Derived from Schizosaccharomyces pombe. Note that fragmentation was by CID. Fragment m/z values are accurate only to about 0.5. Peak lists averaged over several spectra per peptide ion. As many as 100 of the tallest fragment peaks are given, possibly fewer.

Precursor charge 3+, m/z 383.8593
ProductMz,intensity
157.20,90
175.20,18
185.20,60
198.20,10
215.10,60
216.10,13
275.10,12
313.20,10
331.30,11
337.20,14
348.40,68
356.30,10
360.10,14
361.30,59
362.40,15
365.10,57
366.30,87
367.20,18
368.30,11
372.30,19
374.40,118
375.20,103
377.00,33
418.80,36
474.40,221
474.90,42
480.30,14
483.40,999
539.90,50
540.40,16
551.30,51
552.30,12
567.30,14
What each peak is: y6^2 at 361.30, y7^2 +D at 418.80, y8^2 +E at 483.40, y9^2 +I at 539.90, b2 +AI at 185.20, a2 at 157.20, y8-18^2 or y4-17 at 474.40
Proposed sequence: AIEDTEESKK 99%
Calculated monoisotopic mass: 1148.5561 Da
Backbone bonds with an ion: 4 of 9
Protein match: Uncharacterized J domain-containing protein C3E7.11c (SPBC3E7.11c, O59731)
Residues: 126-135
Protein's organism: Schizosaccharomyces pombe